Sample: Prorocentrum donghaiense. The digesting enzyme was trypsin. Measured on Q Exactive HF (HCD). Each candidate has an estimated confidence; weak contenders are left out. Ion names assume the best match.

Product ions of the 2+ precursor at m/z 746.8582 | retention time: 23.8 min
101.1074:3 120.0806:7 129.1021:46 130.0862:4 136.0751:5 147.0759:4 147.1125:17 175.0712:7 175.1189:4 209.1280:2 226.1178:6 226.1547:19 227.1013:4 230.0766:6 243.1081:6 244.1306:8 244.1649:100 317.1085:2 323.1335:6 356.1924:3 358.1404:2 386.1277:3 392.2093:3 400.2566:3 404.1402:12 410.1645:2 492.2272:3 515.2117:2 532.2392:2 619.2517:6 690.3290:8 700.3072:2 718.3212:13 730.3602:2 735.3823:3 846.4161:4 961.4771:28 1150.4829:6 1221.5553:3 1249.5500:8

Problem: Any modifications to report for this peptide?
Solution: Nope.

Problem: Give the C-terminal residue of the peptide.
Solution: That is lysine (K).

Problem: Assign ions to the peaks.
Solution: K immonium = 101.1074 | F immonium = 120.0806 | y1-H2O = 129.1021 | y1-NH3 = 130.0862 | a2 = 147.0759 | y1 = 147.1125 | b2 = 175.0712 | y2-H2O = 226.1547 | int. PE = 227.1013 | int. ND = 230.0766 | int. DK = 244.1306 | y2 = 244.1649 | int. SND = 317.1085 | int. PEM = 358.1404 | b4-H2O = 386.1277 | y4 = 400.2566 | b4 = 404.1402 | b5-NH3 = 515.2117 | b5 = 532.2392 | int. PEMGFG = 619.2517 | y7 = 735.3823 | y8-H2O = 846.4161 | y9 = 961.4771 | b11 = 1150.4829 | a12 = 1221.5553 | b12 = 1249.5500

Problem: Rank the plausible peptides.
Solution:
  SSNDKPEMGFGVPK, 99%

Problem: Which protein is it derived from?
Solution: B30.2/SPRY domain-containing protein (PCOR1329_LOCUS61359, A0ABN9VUL8, Prorocentrum cordatum), residues 310 to 323.

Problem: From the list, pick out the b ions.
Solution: b2, b4, b5, b11 and b12.

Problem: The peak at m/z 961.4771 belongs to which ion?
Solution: At m/z 961.4771 the ion is y9, which denotes the last 9 residues (PEMGFGVPK), charge 1+.